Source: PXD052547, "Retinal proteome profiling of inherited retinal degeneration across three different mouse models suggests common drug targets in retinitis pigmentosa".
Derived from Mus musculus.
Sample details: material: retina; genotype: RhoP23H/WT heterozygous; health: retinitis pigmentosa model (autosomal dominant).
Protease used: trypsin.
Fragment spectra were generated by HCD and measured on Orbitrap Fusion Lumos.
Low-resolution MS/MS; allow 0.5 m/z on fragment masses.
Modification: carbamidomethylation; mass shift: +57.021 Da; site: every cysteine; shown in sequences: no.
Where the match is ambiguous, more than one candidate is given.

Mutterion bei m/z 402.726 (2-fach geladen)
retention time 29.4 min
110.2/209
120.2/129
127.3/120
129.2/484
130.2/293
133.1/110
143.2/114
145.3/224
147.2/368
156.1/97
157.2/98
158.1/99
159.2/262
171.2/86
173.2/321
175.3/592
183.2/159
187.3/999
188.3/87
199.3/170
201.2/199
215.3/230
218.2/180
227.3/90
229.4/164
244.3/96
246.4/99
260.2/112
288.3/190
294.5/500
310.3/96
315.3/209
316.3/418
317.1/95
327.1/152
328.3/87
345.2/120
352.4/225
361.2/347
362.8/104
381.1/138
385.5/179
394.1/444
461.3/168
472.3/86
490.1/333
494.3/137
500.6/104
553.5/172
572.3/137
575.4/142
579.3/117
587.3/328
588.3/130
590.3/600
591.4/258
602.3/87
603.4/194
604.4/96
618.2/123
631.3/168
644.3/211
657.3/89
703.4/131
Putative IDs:
#1 EGKETLK, more likely than not
Observed mass: 803.437 Da
What each peak is:
- 129.2: y1-H2O
- 147.2: y1
- 159.2: a2
- 187.3: b2
- 260.2: y2
- 315.3: b3
- 361.2: y3
- 394.1: precursor-H2O(2+)
- 490.1: y4